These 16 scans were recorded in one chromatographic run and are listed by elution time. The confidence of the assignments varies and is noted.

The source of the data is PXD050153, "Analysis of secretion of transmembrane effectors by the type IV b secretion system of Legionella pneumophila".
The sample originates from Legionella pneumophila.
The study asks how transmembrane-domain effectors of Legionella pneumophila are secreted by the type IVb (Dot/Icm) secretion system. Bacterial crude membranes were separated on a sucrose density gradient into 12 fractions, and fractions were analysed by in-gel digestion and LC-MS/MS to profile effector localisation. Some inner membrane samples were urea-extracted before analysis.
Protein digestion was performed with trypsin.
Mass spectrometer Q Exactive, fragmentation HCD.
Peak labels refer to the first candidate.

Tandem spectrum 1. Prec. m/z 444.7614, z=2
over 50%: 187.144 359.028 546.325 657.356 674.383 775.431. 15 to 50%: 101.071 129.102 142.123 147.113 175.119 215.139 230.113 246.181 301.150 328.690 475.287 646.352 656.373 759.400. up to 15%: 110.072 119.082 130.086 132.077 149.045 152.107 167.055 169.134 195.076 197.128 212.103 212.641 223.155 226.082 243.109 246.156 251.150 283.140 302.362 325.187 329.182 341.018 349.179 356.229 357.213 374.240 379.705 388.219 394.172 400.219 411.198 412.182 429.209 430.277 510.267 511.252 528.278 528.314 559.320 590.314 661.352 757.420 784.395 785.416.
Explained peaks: 147.113 -> y_1, 246.181 -> y_2, 374.240 -> y_3, 475.287 -> y_4, 546.325 -> y_5, 674.383 -> y_6, 775.431 -> y_7, 388.219 -> y_7++, 215.139 -> b_2, 129.102 -> y_1-H2O, 130.086 -> y_1-NH3, 356.229 -> y_3-H2O, 357.213 -> y_3-NH3, 528.314 -> y_5-H2O, 656.373 -> y_6-H2O, 657.356 -> y_6-NH3, 328.690 -> y_6-H2O++, 329.182 -> y_6-NH3++, 757.420 -> y_7-H2O, 379.705 -> y_7-NH3++, 197.128 -> b_2-H2O, 325.187 -> b_3-H2O, 187.144 -> a_2, 212.103 -> internal TQ-H2O, 230.113 -> internal TQ, 283.140 -> internal TQA-H2O, 301.150 -> internal TQA, 400.219 -> internal ATQV, 429.209 -> internal QATQ, 101.071 -> Imm-Q
Best match: ITQATQVK 99%
Calculated monoisotopic mass: 887.5076 Da; Neutral mass: 887.508 Da

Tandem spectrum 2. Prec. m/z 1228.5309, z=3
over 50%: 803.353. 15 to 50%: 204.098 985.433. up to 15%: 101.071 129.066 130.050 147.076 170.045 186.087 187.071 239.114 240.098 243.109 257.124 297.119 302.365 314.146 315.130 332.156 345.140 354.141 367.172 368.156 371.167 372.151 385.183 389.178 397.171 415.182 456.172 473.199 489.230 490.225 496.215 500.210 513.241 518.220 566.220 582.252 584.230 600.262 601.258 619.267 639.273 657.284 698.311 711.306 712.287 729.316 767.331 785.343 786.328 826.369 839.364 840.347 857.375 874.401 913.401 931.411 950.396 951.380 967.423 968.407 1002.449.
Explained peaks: 147.076 -> y_1, 204.098 -> y_2, 332.156 -> y_3, 389.178 -> y_4, 518.220 -> y_5, 619.267 -> y_6, 803.353 -> y_8, 931.411 -> y_9, 1002.449 -> y_10, 345.140 -> b_3, 473.199 -> b_4, 601.258 -> b_5, 729.316 -> b_6, 857.375 -> b_7, 985.433 -> b_8, 129.066 -> y_1-H2O, 130.050 -> y_1-NH3, 186.087 -> y_2-H2O, 187.071 -> y_2-NH3, 314.146 -> y_3-H2O, 315.130 -> y_3-NH3, 371.167 -> y_4-H2O, 372.151 -> y_4-NH3, 500.210 -> y_5-H2O, 785.343 -> y_8-H2O, 786.328 -> y_8-NH3, 913.401 -> y_9-H2O, 456.172 -> b_4-NH3, 584.230 -> b_5-NH3, 711.306 -> b_6-H2O, 712.287 -> b_6-NH3, 839.364 -> b_7-H2O, 840.347 -> b_7-NH3, 967.423 -> b_8-H2O, 968.407 -> b_8-NH3, 243.109 -> internal NQ, 257.124 -> internal QQ, 385.183 -> internal QQQ, 415.182 -> internal PSTE, 513.241 -> internal QQQQ, 600.262 -> internal PSTEGQ, 698.311 -> internal PTDQQQ, 101.071 -> Imm-Q
Best match: TDQQQQQQPTDQQQQGGENTGNNQAQPSTEGQGQ 90%
Calculated monoisotopic mass: 3682.5712 Da; Neutral mass: 3682.571 Da

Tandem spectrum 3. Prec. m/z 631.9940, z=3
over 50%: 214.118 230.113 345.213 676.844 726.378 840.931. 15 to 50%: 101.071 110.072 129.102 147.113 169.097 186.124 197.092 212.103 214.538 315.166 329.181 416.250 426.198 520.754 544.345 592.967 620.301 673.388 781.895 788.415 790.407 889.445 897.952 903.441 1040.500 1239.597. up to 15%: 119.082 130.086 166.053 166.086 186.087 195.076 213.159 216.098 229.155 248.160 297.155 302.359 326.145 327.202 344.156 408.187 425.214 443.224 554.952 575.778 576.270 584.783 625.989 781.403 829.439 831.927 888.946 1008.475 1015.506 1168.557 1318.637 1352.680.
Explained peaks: -
Best match: unassigned
Neutral mass: 1892.960 Da

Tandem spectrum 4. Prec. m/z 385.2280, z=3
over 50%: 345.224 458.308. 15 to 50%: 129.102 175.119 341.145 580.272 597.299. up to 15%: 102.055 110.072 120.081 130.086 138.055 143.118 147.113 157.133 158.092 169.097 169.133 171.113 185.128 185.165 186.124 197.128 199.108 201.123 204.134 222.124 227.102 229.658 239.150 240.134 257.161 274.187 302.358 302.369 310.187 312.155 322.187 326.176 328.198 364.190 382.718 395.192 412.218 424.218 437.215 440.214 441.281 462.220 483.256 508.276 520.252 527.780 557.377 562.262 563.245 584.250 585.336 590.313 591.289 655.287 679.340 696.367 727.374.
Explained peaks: -
Best match: unassigned
Neutral mass: 1152.662 Da

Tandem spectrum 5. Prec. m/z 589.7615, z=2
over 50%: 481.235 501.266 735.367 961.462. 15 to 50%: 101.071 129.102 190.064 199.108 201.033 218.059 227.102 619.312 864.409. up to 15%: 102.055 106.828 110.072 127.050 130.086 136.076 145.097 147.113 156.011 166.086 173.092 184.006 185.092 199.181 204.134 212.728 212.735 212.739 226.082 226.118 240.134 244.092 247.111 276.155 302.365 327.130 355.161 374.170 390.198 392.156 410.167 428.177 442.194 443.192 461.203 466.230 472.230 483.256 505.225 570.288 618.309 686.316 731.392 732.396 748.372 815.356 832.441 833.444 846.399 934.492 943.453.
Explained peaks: 147.113 -> y_1, 276.155 -> y_2, 501.266 -> y_4, 735.367 -> y_6, 864.409 -> y_7, 961.462 -> y_8, 481.235 -> y_8++, 218.059 -> b_2, 129.102 -> y_1-H2O, 130.086 -> y_1-NH3, 483.256 -> y_4-H2O, 570.288 -> y_5-H2O, 846.399 -> y_7-H2O, 943.453 -> y_8-H2O, 472.230 -> y_8-H2O++, 190.064 -> a_2, 185.092 -> internal SP, 199.108 -> internal PE-CO, 226.118 -> internal PQ, 227.102 -> internal PE, 355.161 -> internal PQE, 374.170 -> internal PEF, 442.194 -> internal SPQE, 461.203 -> internal PEFS, 686.316 -> internal PEFSPQ, 101.071 -> Imm-Q, 102.055 -> Imm-E
Best match: GC[Carbamidomethyl]PEFSPQEK 95%
Calculated monoisotopic mass: 1177.5074 Da; Neutral mass: 1177.508 Da
Probably co-isolated: ENTTIIDGEGK, 2+, precursor 588.79. Ions: 204.134 -> y_2, 244.092 -> b_2, 390.198 -> y_4, 505.225 -> y_5, 618.309 -> y_6, 731.392 -> y_7, 832.441 -> y_8

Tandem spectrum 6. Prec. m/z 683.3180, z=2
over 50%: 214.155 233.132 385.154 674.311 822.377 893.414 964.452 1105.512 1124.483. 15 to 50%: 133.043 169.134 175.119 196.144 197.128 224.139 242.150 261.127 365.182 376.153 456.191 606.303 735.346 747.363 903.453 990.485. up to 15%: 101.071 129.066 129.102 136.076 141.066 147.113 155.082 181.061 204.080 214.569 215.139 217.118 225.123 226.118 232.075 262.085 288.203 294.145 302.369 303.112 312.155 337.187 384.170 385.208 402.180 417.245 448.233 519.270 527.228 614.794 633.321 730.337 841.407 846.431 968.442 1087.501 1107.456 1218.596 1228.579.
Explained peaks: -
Best match: unidentified
Neutral mass: 1364.621 Da

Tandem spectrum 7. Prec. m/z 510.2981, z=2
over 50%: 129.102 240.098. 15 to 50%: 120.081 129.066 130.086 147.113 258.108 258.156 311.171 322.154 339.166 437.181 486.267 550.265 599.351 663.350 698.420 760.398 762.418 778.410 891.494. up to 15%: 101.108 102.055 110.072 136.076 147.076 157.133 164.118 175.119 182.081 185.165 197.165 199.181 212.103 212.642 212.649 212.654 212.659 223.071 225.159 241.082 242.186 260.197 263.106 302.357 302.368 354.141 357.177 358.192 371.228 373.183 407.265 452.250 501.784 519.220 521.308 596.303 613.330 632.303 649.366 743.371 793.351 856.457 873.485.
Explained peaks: 147.113 -> y_1, 260.197 -> y_2, 649.366 -> y_5, 778.410 -> y_6, 891.494 -> y_7, 242.186 -> b_2, 371.228 -> b_3, 760.398 -> b_6, 873.485 -> b_7, 129.102 -> y_1-H2O, 130.086 -> y_1-NH3, 225.159 -> b_2-NH3, 743.371 -> b_6-NH3, 856.457 -> b_7-NH3, 101.108 -> a_1, 501.784 -> precursor-NH3++, 519.220 -> internal LEM[Oxidation]E, 102.055 -> Imm-E
Best match: KLEM[Oxidation]EILK 50%
Neutral mass: 1018.582 Da

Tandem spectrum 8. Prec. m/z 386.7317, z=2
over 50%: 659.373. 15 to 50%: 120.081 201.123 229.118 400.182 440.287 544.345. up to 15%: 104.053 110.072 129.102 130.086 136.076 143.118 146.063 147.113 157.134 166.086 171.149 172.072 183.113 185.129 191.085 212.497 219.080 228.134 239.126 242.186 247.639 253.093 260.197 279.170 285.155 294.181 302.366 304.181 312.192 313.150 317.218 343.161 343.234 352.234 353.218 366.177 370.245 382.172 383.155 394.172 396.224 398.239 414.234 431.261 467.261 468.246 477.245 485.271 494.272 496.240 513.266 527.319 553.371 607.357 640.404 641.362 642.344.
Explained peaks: 147.113 -> y_1, 260.197 -> y_2, 317.218 -> y_3, 431.261 -> y_4, 544.345 -> y_5, 659.373 -> y_6, 229.118 -> b_2, 513.266 -> b_5, 129.102 -> y_1-H2O, 130.086 -> y_1-NH3, 242.186 -> y_2-H2O, 414.234 -> y_4-NH3, 527.319 -> y_5-NH3, 641.362 -> y_6-H2O, 642.344 -> y_6-NH3, 496.240 -> b_5-NH3, 201.123 -> a_2, 485.271 -> a_5, 172.072 -> internal NG, 228.134 -> internal LN, 285.155 -> internal LNG, 343.161 -> internal DLN, 398.239 -> internal LNGI, 400.182 -> internal DLNG
Best match: IDLNGIK 95%
Calculated monoisotopic mass: 771.4491 Da; Neutral mass: 771.449 Da

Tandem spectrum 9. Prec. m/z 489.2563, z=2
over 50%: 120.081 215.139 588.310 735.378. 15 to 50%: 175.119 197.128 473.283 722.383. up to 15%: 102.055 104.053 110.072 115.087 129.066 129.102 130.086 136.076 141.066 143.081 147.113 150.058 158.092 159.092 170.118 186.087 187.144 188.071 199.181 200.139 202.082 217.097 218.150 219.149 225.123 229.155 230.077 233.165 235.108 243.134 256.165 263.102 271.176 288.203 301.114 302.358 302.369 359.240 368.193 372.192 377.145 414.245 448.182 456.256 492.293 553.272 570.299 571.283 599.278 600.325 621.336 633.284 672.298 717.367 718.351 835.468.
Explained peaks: 175.119 -> y_1, 288.203 -> y_2, 359.240 -> y_3, 473.283 -> y_4, 588.310 -> y_5, 735.378 -> y_6, 368.193 -> y_6++, 243.134 -> b_2, 158.092 -> y_1-NH3, 271.176 -> y_2-NH3, 456.256 -> y_4-NH3, 570.299 -> y_5-H2O, 571.283 -> y_5-NH3, 717.367 -> y_6-H2O, 718.351 -> y_6-NH3, 225.123 -> b_2-H2O, 372.192 -> b_3-H2O, 672.298 -> b_6-H2O, 102.055 -> a_1, 215.139 -> a_2, 186.087 -> internal NA, 202.082 -> internal DN-CO, 230.077 -> internal DN, 235.108 -> internal FD-CO, 263.102 -> internal FD, 301.114 -> internal DNA, 377.145 -> internal FDN, 448.182 -> internal FDNA, 120.081 -> Imm-F
Best match: ELFDNAIR 98%
Calculated monoisotopic mass: 976.4978 Da; Neutral mass: 976.498 Da

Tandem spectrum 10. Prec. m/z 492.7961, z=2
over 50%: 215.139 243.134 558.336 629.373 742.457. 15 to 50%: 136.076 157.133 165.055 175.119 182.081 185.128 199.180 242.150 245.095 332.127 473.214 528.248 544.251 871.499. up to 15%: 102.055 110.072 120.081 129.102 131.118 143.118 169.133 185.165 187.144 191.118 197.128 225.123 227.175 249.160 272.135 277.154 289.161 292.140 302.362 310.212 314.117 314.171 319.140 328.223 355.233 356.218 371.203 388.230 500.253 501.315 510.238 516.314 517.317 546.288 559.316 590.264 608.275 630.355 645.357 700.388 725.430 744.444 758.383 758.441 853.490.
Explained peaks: 175.119 -> y_1, 289.161 -> y_2, 629.373 -> y_5, 742.457 -> y_6, 871.499 -> y_7, 243.134 -> b_2, 356.218 -> b_3, 272.135 -> y_2-NH3, 725.430 -> y_6-NH3, 853.490 -> y_7-H2O, 225.123 -> b_2-H2O, 215.139 -> a_2, 328.223 -> a_3, 102.055 -> Imm-E
Best match: LELLNLNR 75%
Neutral mass: 983.578 Da

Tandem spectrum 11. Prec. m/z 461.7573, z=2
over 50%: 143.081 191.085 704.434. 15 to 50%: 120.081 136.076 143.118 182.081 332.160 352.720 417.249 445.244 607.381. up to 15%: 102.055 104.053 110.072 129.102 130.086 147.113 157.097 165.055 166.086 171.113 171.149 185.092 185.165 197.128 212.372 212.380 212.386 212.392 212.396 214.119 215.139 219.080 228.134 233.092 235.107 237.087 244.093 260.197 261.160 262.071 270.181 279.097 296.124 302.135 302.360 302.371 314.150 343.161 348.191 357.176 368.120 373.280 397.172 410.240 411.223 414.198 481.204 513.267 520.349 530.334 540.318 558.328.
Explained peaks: 147.113 -> y_1, 260.197 -> y_2, 373.280 -> y_3, 520.349 -> y_4, 607.381 -> y_5, 704.434 -> y_6, 352.720 -> y_6++, 219.080 -> b_2, 129.102 -> y_1-H2O, 130.086 -> y_1-NH3, 191.085 -> a_2, 314.150 -> internal PSF-H2O, 332.160 -> internal PSF, 348.191 -> internal SFI, 445.244 -> internal PSFI, 558.328 -> internal PSFII, 104.053 -> Imm-M, 120.081 -> Imm-F
Best match: SMPSFIIK 95%
Calculated monoisotopic mass: 921.4994 Da; Neutral mass: 921.500 Da

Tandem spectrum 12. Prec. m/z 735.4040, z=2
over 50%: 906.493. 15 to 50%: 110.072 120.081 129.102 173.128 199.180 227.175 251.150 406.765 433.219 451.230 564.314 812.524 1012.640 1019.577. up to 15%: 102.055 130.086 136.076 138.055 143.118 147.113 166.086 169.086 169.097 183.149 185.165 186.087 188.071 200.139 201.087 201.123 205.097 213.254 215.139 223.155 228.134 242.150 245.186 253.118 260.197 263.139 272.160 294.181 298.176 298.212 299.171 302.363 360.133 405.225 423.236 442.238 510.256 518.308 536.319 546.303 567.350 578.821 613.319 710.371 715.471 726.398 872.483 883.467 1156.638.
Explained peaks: 147.113 -> y_1, 294.181 -> y_2, 510.256 -> y_4, 710.371 -> y_6, 405.225 -> y_7++, 906.493 -> y_8, 1019.577 -> y_9, 1156.638 -> y_10, 578.821 -> y_10++, 201.087 -> b_2, 451.230 -> b_4, 564.314 -> b_5, 129.102 -> y_1-H2O, 130.086 -> y_1-NH3, 433.219 -> b_4-H2O, 546.303 -> b_5-H2O, 102.055 -> a_1, 423.236 -> a_4, 536.319 -> a_5, 726.398 -> precursor-H2O++, 173.128 -> internal VT-CO, 201.123 -> internal VT, 223.155 -> internal LH-CO, 251.150 -> internal LH, 298.176 -> internal PVT, 613.319 -> internal PVTVSE, 110.072 -> Imm-H, 120.081 -> Imm-F
Best match: EALHIPVTVSEFK 99%
Calculated monoisotopic mass: 1468.7926 Da; Neutral mass: 1468.793 Da

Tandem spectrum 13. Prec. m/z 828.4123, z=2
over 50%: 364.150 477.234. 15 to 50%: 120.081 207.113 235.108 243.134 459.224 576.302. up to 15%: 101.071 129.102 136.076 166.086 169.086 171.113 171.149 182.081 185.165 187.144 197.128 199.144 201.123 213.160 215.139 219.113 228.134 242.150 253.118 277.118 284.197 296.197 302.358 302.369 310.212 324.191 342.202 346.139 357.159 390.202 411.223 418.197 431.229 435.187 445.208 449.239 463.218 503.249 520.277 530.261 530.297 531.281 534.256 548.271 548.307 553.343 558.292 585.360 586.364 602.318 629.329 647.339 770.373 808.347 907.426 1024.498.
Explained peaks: -
Best match: no reliable match
Neutral mass: 1654.810 Da

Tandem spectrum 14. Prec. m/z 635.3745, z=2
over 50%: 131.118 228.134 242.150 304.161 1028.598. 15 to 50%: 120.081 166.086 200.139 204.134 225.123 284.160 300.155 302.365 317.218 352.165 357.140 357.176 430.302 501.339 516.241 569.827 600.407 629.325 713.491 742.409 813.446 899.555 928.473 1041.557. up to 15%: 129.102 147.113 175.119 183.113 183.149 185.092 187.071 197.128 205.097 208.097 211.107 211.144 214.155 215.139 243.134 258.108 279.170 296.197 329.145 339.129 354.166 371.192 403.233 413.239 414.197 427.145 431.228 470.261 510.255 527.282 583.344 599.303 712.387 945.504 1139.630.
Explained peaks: 147.113 -> y_1, 204.134 -> y_2, 317.218 -> y_3, 430.302 -> y_4, 501.339 -> y_5, 600.407 -> y_6, 713.491 -> y_7, 899.555 -> y_9, 1028.598 -> y_10, 242.150 -> b_2, 371.192 -> b_3, 129.102 -> y_1-H2O, 1139.630 -> y_11-NH3, 569.827 -> y_11-H2O++, 225.123 -> b_2-NH3, 354.166 -> b_3-NH3, 214.155 -> a_2, 300.155 -> internal GEI, 413.239 -> internal EIVA
Best match: LQEGEIVALLGK 99%
Calculated monoisotopic mass: 1268.7340 Da; Neutral mass: 1268.734 Da

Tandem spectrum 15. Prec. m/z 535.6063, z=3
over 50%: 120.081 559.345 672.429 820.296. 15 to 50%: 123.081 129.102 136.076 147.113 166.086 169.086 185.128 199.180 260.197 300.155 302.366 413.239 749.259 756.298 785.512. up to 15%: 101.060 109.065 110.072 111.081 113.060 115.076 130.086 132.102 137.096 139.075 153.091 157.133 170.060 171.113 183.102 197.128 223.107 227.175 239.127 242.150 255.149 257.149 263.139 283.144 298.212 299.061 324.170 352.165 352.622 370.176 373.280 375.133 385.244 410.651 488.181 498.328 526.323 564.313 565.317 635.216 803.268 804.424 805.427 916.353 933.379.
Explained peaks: -
Best match: no reliable match
Neutral mass: 1603.797 Da

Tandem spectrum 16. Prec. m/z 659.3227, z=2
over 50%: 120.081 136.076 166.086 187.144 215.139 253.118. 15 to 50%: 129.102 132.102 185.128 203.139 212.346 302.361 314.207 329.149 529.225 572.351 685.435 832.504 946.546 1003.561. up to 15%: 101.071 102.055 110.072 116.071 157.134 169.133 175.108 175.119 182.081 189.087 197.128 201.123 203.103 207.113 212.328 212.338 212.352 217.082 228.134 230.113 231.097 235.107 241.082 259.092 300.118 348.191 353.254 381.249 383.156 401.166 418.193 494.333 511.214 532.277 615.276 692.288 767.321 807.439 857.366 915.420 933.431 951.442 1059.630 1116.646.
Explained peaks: -
Best match: unidentified
Neutral mass: 1316.631 Da